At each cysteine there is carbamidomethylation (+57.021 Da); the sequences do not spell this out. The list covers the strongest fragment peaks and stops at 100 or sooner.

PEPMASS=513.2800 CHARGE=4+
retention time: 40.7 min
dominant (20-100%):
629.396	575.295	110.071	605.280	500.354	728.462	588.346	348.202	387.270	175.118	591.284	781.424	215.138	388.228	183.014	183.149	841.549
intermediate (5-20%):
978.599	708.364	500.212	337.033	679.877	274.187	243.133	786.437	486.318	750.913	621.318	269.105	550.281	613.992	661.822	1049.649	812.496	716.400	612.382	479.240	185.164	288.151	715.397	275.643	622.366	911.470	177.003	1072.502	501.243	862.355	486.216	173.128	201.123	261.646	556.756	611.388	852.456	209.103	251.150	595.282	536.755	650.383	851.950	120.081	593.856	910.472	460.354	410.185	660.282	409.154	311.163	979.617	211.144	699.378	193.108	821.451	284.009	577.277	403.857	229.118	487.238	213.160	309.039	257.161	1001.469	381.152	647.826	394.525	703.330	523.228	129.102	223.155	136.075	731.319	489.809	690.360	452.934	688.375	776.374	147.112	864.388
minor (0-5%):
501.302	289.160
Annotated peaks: 175.118 y1 +R; 274.187 y2 +V; 387.270 y3 +L; 500.354 y4 +L; 629.396 y5 +E; 728.462 y6 +V; 841.549 y7 +I; 978.599 y8 +H; 489.809 y8^2; 1049.649 y9 +A; 593.856 y10^2 +H; 622.366 y11^2 +G; 679.877 y12^2 +D; 715.397 y13^2 +A; 750.913 y14^2 +A; 786.437 y15^2 +A; 851.950 y16^2 +M; 613.992 y17^3 +H; 211.144 b2 +PL; 348.202 b3 +H; 479.240 b4 +M; 550.281 b5 +A; 275.643 b5^2; 621.318 b6 +A; 311.163 b6^2; 864.388 b9 +ADG; 1001.469 b10 +H; 1072.502 b11 +A; 536.755 b11^2; 605.280 b12^2 +H; 403.857 b12^3; 661.822 b13^2 +I; 257.161 y2-NH3; 611.388 y5-H2O; 911.470 y17-H2O^2; 183.149 a2; 185.164 IV-CO internal; 201.123 VE-CO internal; 209.103 HA internal; 213.160 IV internal; 215.138 EL-CO internal; 223.155 LH-CO internal; 229.118 VE internal; 243.133 EL internal; 251.150 LH internal; 269.105 HM internal; 381.152 ADGH internal; 110.071 immonium H; 852.456 y16^2+i
Best candidate: PLHMAAADGHAHIVELLVR
Est. probability: 0.99
Other possibilities: n/a
Mass error: -1.6 ppm
Share of listed intensity explained: 60%
Protein match: GA-binding protein subunit beta-2 (GABPB2, Q8TAK5)
Location: 74-92
Taxon: Homo sapiens
Residues whose order the peaks leave open: P1-L2

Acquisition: In terms of species, the sample is from Homo sapiens. Spectra were acquired by HCD fragmentation.